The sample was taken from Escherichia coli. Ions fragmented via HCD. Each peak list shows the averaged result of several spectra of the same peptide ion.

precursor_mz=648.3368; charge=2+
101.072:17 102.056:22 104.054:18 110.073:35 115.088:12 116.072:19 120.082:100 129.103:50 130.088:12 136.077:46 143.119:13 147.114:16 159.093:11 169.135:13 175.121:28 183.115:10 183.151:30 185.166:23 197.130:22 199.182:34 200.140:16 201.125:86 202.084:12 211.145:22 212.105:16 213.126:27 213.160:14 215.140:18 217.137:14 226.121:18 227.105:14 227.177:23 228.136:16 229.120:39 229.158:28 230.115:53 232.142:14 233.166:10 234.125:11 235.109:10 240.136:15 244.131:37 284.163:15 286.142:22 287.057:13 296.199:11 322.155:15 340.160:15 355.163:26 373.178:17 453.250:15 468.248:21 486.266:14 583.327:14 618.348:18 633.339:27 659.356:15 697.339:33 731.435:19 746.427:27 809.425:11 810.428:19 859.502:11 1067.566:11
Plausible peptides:
1) DLGSLIFIDM(+15.99)R - 70%
2) DLGSLLFIDM(+15.99)R - 30%
Assignments (best match): immonium M at 104.054 | immonium F at 120.082 | y1 at 175.121 | a2 at 201.125 | b2 at 229.120 | b3 at 286.142 | y2 at 322.155 | y5-H2O^2 at 340.160 | b4-H2O at 355.163 | b4 at 373.178 | y7-H2O^2 at 453.250 | b5-H2O at 468.248 | b5 at 486.266 | y5-CH4SO at 633.339 | y5 at 697.339 | b7 at 746.427 | y6 at 810.428 | b8 at 859.502 | y9 at 1067.566